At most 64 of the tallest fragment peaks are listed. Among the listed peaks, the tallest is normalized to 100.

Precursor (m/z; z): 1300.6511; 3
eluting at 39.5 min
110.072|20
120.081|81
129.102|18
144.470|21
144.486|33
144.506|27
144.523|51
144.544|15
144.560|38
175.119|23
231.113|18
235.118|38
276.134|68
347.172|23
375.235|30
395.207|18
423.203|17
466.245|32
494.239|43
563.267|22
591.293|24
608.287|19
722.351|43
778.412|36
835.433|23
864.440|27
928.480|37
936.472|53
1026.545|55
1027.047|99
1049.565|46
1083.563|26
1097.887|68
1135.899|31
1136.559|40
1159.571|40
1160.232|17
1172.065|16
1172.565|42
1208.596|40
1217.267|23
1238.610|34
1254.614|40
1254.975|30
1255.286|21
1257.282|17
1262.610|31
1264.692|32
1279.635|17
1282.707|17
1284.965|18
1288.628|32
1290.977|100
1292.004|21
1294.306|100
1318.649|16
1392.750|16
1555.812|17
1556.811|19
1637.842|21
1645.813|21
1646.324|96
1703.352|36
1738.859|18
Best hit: GAFFANPCFTQIHPTCIPVKGDYQSKLTLMSESLR - 0.90
Explained intensity: 41% | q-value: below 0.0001 | Source protein: succinate dehydrogenase (Amuc_0985, B2UQS9) | Location: 262-296 | Organism: Akkermansia muciniphila | Neutral mass: 3898.931 Da | Residues the ladder does not order: G1-F3, P7-I17, P18-V19, G21-D22, S25-K26, L27-T28, M30-E32, S33-L34
Peak identities:
175.119 → y1
375.235 → y3
722.351 → y6
835.433 → y7
1049.565 → y9
1264.692 → y11
1392.750 → y12
1555.812 → y13
778.412 → y13^2
864.440 → y15^2
928.480 → y16^2
1026.545 → y18^2
276.134 → b3
423.203 → b4
494.239 → b5
608.287 → b6
1646.324 → b30-18^2
395.207 → a4
466.245 → a5
110.072 → imm H
120.081 → imm F
1027.047 → y18^2 isotope
1556.811 → y13 isotope

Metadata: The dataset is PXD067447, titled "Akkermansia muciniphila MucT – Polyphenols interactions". Origin (species): Akkermansia muciniphila ATCC BAA-835. The sample: strain: MucT (ATCC BAA-835); material: cells; medium: basal medium; treatment: vehicle control; time: 12 h. Peptides were generated by digestion with trypsin. The instrument was Orbitrap Exploris 480, and the fragmentation method was HCD.